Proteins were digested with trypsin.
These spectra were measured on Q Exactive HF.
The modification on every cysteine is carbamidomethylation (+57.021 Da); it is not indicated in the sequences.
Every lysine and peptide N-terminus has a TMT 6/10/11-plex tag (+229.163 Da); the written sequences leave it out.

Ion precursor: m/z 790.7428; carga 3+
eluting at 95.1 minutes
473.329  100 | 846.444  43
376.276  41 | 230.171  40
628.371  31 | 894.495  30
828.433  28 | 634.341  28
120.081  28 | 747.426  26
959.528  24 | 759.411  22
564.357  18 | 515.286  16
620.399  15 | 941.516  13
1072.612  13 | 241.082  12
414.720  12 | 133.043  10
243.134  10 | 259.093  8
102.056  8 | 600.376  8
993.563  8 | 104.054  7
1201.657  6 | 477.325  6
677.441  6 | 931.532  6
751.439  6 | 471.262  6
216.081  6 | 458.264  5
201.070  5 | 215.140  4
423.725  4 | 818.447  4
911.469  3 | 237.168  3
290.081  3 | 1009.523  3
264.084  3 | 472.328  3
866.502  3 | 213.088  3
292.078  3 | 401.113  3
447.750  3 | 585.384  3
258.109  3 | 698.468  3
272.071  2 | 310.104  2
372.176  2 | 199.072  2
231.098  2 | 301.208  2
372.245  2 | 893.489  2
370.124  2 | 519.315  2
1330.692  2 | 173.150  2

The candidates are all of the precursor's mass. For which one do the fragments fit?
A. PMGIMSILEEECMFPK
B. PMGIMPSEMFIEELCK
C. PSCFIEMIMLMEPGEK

Pick A, PMGIMSILEEECMFPK. Matched b and y ions per candidate: 15 for A, 5 for B and 1 for C.

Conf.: 0.99
Fragment assignments: 102.056 is E immonium; 104.054 is M immonium; 120.081 is F immonium; 133.043 is C(cam) immonium; 215.140 is int LE-CO; 230.171 is cleaved tag; 231.098 is int EE-CO; 237.168 is y2²⁺; 241.082 is int EE-H2O; 243.134 is int LE; 259.093 is int EE; 264.084 is int CM-CO; 272.071 is int EC-H2O; 290.081 is int EC; 292.078 is int CM; 372.176 is int LEE; 376.276 is y1; 458.264 is b2; 473.329 is y2; 515.286 is b3; 600.376 is a4; 620.399 is y3; 628.371 is b4; 751.439 is y4; 759.411 is b5; 818.447 is a6; 828.433 is b6-H2O; 846.444 is b6; 911.469 is y5; 931.532 is a7; 941.516 is b7-H2O; 959.528 is b7; 1072.612 is b8; 1201.657 is b9; 1330.692 is b10